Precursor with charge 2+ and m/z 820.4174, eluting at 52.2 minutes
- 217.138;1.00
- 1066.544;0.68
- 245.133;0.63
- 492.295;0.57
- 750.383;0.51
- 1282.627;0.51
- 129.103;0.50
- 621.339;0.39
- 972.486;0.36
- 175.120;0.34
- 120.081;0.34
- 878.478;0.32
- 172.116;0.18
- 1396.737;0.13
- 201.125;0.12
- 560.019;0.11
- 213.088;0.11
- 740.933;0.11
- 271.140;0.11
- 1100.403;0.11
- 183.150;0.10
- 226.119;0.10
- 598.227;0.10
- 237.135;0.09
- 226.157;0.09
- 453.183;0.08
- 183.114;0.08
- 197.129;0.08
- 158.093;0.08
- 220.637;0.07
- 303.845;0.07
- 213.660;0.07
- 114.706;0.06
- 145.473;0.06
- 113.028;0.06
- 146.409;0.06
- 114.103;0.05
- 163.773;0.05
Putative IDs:
1. MLLSEGMKEEGLFR, very high
Mods: none | Matched intensity: 65% | Cleavages seen: 8 of 13 | Neutral mass: 1638.820 Da | Order not shown by the fragments: M1-L2, S4-E5, G6-M7, G11-F13
Ions assigned: y1 (175.120); y4 (492.295); y5 (621.339); y6 (750.383); y7 (878.478); y9 (1066.544); y11 (1282.627); b2 (245.133); y1-17 (158.093); a2 (217.138); internal-LS-18 (183.114); internal-LS (201.125); imm F (120.081)

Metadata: Species sampled: Homo sapiens. The experiment used HCD for fragmentation.